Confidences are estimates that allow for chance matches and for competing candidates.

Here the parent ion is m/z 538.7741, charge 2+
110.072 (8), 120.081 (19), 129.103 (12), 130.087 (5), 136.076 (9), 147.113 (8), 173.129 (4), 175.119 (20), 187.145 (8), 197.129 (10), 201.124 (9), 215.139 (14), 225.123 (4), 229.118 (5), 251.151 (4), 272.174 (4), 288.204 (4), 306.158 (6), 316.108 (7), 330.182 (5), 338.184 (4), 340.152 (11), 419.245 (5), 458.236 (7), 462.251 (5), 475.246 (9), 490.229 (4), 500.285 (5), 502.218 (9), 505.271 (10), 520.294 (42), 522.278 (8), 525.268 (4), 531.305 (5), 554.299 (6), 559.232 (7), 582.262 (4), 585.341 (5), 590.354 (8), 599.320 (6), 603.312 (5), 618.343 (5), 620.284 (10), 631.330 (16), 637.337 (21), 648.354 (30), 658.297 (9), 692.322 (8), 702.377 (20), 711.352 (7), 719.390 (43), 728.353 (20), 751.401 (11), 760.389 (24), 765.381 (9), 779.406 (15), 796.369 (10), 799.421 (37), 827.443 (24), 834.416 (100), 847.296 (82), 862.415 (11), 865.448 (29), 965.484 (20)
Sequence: ELDAQTLMR
Conf.: very strong
Alternatives: none
Calculated mass: 1075.5332 Da | Precursor mass error: +0.4 ppm | Intensity explained: 33% | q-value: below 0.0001
Peak labels: 175.12: y1; 215.14: a2; 225.12: b2-H2O; 306.16: y2; 340.15: b3-H2O; 419.25: y3; 520.29: y4; 631.33: y5-NH3; 648.35: y5; 719.39: y6; 834.42: y7

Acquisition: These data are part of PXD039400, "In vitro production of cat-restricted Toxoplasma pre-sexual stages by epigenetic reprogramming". Organisms in this study: Homo sapiens and Toxoplasma gondii RH. The sample: strain: RH AP2XII-1 mAID / AP2XI-2 mAID; material: infected human foreskin fibroblast cells; genotype: AP2XII-1 and AP2XI-2 conditional double knockdown (auxin-inducible degron); treatment: indole-3-acetic acid (AP2 depletion); time: 48 h; medium: DMEM with 10% fetal bovine serum. The digesting enzyme was trypsin. Instrument used: Q Exactive HF.